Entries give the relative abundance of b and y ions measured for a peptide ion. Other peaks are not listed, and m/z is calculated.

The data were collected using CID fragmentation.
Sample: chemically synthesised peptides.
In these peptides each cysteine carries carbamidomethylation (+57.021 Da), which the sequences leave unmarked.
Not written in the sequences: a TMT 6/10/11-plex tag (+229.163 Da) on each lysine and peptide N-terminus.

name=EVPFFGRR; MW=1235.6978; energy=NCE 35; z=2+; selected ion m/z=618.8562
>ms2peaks
#1 175.119;90 (y1)
#2 331.220;70 (y2)
#3 359.213;270 (b1)
#4 388.242;10 (y3)
#5 390.219;10 (y6^2+)
#6 439.753;100 (y7^2+)
#7 458.281;220 (b2)
#8 531.800;220 (b7^2+)
#9 535.310;20 (y4)
#10 555.334;10 (b3)
#11 682.378;20 (y5)
#12 702.402;50 (b4)
#13 779.431;190 (y6)
#14 849.471;150 (b5)
#15 878.500;200 (y7)
#16 906.492;40 (b6)
#17 1062.593;1000 (b7)
//

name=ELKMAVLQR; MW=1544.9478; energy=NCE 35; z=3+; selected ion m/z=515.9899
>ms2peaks
#1 175.119;130 (y1)
#2 303.178;20 (y2)
#3 359.213;90 (b1)
#4 415.281;200 (b3^2+)
#5 416.262;40 (y3)
#6 472.297;60 (b2)
#7 480.801;270 (b4^2+)
#8 537.836;100 (y7^2+)
#9 565.854;1000 (b6^2+)
#10 586.367;60 (y5)
#11 594.378;290 (y8^2+)
#12 622.396;650 (b7^2+)
#13 686.425;430 (b8^2+)
#14 717.408;80 (y6)
#15 1031.632;20 (b5)
#16 1243.785;10 (b7)
//

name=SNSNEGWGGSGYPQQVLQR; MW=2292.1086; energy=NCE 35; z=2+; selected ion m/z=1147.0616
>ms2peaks
#1 416.262;60 (y3)
#2 431.245;60 (b2)
#3 515.330;50 (y4)
#4 518.277;50 (b3)
#5 588.312;10 (y10^2+)
#6 632.320;160 (b4)
#7 643.389;60 (y5)
#8 761.363;390 (b5)
#9 771.447;30 (y6)
#10 818.384;210 (b6)
#11 868.500;1000 (y7)
#12 1004.464;340 (b7)
#13 1031.563;120 (y8)
#14 1061.485;140 (b8)
#15 1088.585;220 (y9)
#16 1118.506;120 (b9)
#17 1175.617;120 (y10)
#18 1205.538;120 (b10)
#19 1232.638;190 (y11)
#20 1262.560;150 (b11)
#21 1289.660;540 (y12)
#22 1425.623;640 (b12)
#23 1475.739;140 (y13)
#24 1532.760;560 (y14)
#25 1650.735;50 (b14)
#26 1661.803;80 (y15)
#27 1775.846;60 (y16)
#28 1778.793;70 (b15)
#29 1862.878;80 (y17)
#30 1877.862;70 (b16)
#31 1976.921;50 (y18)
#32 1990.946;40 (b17)
//

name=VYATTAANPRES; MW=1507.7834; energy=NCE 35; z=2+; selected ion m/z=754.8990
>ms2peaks
#1 329.239;450 (b1)
#2 391.194;10 (y3)
#3 488.246;310 (y4)
#4 492.302;400 (b2)
#5 563.339;350 (b3)
#6 602.289;120 (y5)
#7 637.856;620 (b10^2+)
#8 664.387;210 (b4)
#9 673.326;180 (y6)
#10 702.378;580 (b11^2+)
#11 744.363;120 (y7)
#12 765.434;150 (b5)
#13 836.472;230 (b6)
#14 845.411;250 (y8)
#15 907.509;380 (b7)
#16 946.459;400 (y9)
#17 1017.496;470 (y10)
#18 1021.552;640 (b8)
#19 1118.604;30 (b9)
#20 1180.559;1000 (y11)
//

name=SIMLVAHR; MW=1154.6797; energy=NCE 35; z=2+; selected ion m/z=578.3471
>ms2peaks
#1 175.119;240 (y1)
#2 312.178;50 (y2)
#3 317.202;220 (b1)
#4 383.215;130 (y3)
#5 420.250;20 (y7^2+)
#6 430.286;190 (b2)
#7 482.283;140 (y4)
#8 491.291;130 (b7^2+)
#9 561.327;460 (b3)
#10 595.367;180 (y5)
#11 674.411;450 (b4)
#12 726.408;380 (y6)
#13 773.479;580 (b5)
#14 839.492;230 (y7)
#15 844.516;1000 (b6)
#16 981.575;360 (b7)
//

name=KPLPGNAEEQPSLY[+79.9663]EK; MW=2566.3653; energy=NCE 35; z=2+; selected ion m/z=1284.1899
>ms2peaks
#1 376.276;60 (y1)
#2 505.318;60 (y2)
#3 587.428;1000 (b1)
#4 684.481;40 (b2)
#5 697.906;10 (b9^2+)
#6 748.348;110 (y3)
#7 751.852;20 (y10^2+)
#8 761.935;30 (b10^2+)
#9 797.565;570 (b3)
#10 837.385;30 (y12^2+)
#11 861.432;70 (y4)
#12 885.911;30 (y13^2+)
#13 894.618;20 (b4)
#14 910.520;40 (b13^2+)
#15 948.464;140 (y5)
#16 951.639;80 (b5)
#17 990.979;40 (y15^2+)
#18 1032.034;30 (b14^2+)
#19 1045.517;900 (y6)
#20 1065.682;170 (b6)
#21 1096.556;50 (b15^2+)
#22 1136.719;120 (b7)
#23 1173.575;20 (y7)
#24 1265.762;290 (b8)
#25 1302.618;10 (y8)
#26 1394.804;410 (b9)
#27 1431.661;30 (y9)
#28 1502.698;90 (y10)
#29 1522.863;770 (b10)
#30 1616.741;60 (y11)
#31 1619.916;30 (b11)
#32 1673.762;140 (y12)
#33 1706.948;40 (b12)
#34 1770.815;400 (y13)
#35 1820.032;90 (b13)
#36 1883.899;210 (y14)
#37 1980.952;540 (y15)
//

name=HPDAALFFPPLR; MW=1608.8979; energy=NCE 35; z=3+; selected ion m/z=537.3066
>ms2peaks
#1 241.658;120 (y4^2+)
#2 290.158;50 (b3^2+)
#3 315.192;70 (y5^2+)
#4 325.677;150 (b4^2+)
#5 361.195;570 (b5^2+)
#6 367.229;60 (b1)
#7 385.256;70 (y3)
#8 388.726;70 (y6^2+)
#9 417.737;860 (b6^2+)
#10 445.268;30 (y7^2+)
#11 480.787;20 (y8^2+)
#12 482.309;1000 (y4)
#13 491.271;830 (b7^2+)
#14 516.305;20 (y9^2+)
#15 564.806;310 (b8^2+)
#16 579.309;10 (b3)
#17 613.332;20 (b9^2+)
#18 622.345;70 (y11^2+)
#19 629.377;640 (y5)
#20 650.346;20 (b4)
#21 718.400;10 (b11^2+)
#22 721.383;190 (b5)
#23 776.445;450 (y6)
#24 834.467;180 (b6)
#25 889.529;40 (y7)
#26 960.567;10 (y8)
#27 981.536;70 (b7)
#28 1128.604;20 (b8)
//

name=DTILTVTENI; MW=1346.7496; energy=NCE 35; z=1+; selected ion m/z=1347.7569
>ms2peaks
#1 446.245;148 (b2)
#2 559.329;375 (b3)
#3 672.413;727 (b4)
#4 773.461;773 (b5)
#5 789.435;11 (y7)
#6 872.529;1000 (b6)
#7 973.577;580 (b7)
#8 1003.567;23 (y9)
#9 1102.619;909 (b8)
#10 1216.662;977 (b9)
//

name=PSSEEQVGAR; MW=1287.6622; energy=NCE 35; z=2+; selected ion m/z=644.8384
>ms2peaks
#1 246.156;28 (y2)
#2 303.178;75 (y3)
#3 327.223;19 (b1)
#4 394.698;9 (y7^2+)
#5 402.246;103 (y4)
#6 414.255;215 (b2)
#7 481.731;9 (y9^2+)
#8 501.287;206 (b3)
#9 530.305;804 (y5)
#10 630.330;1000 (b4)
#11 659.347;645 (y6)
#12 759.372;935 (b5)
#13 788.390;178 (y7)
#14 875.422;308 (y8)
#15 887.431;897 (b6)
#16 962.454;308 (y9)
#17 986.499;570 (b7)
#18 1043.521;308 (b8)
#19 1114.558;523 (b9)
//

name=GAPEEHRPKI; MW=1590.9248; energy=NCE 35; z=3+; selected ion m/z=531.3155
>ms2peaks
#1 287.192;10 (b1)
#2 293.710;20 (y3^2+)
#3 358.229;40 (b2)
#4 425.716;20 (b6^2+)
#5 440.290;1000 (y5^2+)
#6 455.282;20 (b3)
#7 489.360;10 (y2)
#8 503.767;100 (b7^2+)
#9 504.811;180 (y6^2+)
#10 584.324;150 (b4)
#11 586.413;190 (y3)
#12 617.859;50 (y8^2+)
#13 653.377;10 (y9^2+)
#14 713.367;320 (b5)
#15 850.426;10 (b6)
//

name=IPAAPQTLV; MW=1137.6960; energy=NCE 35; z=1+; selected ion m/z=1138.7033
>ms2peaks
#1 343.254;80 (b1)
#2 440.307;60 (b2)
#3 511.344;140 (b3)
#4 557.329;310 (y5)
#5 582.381;570 (b4)
#6 628.366;80 (y6)
#7 679.434;170 (b5)
#8 699.404;10 (y7)
#9 796.456;1000 (y8)
#10 807.493;90 (b6)
#11 908.540;170 (b7)
#12 1021.624;500 (b8)
//

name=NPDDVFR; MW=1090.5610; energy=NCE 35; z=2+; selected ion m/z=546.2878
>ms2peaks
#1 175.119;100 (y1)
#2 322.187;30 (y2)
#3 344.213;290 (b1)
#4 421.256;890 (y3)
#5 441.266;30 (b2)
#6 536.283;410 (y4)
#7 556.293;390 (b3)
#8 651.310;10 (y5)
#9 671.320;1000 (b4)
#10 748.362;270 (y6)
#11 770.388;240 (b5)
#12 917.457;140 (b6)
//

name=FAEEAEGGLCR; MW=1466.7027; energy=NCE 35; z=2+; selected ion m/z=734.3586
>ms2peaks
#1 335.150;30 (y2)
#2 377.239;250 (b1)
#3 448.234;190 (y3)
#4 505.255;50 (y4)
#5 546.243;10 (y10^2+)
#6 562.277;1000 (y5)
#7 577.318;390 (b3)
#8 691.319;100 (y6)
#9 706.361;510 (b4)
#10 762.356;430 (y7)
#11 777.398;240 (b5)
#12 891.399;370 (y8)
#13 906.441;770 (b6)
#14 963.462;110 (b7)
#15 1020.441;20 (y9)
#16 1020.484;460 (b8)
#17 1091.479;420 (y10)
#18 1133.568;230 (b9)
#19 1293.598;150 (b10)
//